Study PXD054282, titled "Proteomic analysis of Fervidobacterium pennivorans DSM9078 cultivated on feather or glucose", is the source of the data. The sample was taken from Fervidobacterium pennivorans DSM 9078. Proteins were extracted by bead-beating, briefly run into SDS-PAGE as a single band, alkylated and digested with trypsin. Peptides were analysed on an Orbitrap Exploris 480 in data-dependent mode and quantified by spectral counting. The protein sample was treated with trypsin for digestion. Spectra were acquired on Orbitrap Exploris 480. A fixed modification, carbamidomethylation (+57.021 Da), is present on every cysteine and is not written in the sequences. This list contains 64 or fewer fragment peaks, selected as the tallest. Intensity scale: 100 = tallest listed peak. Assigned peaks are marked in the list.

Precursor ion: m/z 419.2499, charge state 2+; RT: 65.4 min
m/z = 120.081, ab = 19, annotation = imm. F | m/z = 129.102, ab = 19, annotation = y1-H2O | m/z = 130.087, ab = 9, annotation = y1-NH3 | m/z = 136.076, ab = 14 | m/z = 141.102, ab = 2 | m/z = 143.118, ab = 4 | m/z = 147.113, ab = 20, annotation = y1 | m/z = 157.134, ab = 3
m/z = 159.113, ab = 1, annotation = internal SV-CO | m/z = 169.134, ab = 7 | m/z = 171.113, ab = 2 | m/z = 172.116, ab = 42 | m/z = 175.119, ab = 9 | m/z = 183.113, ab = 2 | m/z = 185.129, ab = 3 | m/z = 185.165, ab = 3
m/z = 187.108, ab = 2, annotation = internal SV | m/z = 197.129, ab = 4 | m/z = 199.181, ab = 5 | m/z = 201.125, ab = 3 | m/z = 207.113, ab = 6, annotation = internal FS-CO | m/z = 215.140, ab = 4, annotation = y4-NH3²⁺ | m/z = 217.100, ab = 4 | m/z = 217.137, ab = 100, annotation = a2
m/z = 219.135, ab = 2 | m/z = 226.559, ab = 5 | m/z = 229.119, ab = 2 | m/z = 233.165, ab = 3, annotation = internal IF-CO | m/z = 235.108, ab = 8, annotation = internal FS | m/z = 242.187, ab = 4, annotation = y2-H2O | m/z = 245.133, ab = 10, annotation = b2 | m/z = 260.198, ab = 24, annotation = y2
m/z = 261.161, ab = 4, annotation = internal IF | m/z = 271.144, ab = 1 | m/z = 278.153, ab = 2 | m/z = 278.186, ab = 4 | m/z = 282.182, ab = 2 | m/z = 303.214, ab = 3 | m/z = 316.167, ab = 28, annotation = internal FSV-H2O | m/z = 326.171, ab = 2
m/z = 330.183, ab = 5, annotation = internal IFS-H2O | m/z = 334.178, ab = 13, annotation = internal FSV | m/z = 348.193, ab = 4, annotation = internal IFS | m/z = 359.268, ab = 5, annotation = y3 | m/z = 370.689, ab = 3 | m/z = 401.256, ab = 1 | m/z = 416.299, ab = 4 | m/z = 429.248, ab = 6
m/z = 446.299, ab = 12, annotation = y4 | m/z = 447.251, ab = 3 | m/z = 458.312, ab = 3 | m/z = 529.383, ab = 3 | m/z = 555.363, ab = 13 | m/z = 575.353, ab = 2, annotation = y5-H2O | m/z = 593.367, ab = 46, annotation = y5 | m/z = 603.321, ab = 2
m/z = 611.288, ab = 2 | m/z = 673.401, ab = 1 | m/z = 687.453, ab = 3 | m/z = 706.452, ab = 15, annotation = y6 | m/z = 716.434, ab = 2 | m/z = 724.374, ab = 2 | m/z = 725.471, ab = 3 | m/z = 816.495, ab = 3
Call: MIFSVIK
Assignment confidence: firm
Elemental formula: C40H68N8O9S | Error: +2.7 ppm | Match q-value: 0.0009 | Source protein: Orotidine 5'-phosphate decarboxylase (Ferpe_0841, H9UBR4) | Species: Fervidobacterium pennivorans | Measured neutral mass: 836.485 Da | Stretches of unproven order: none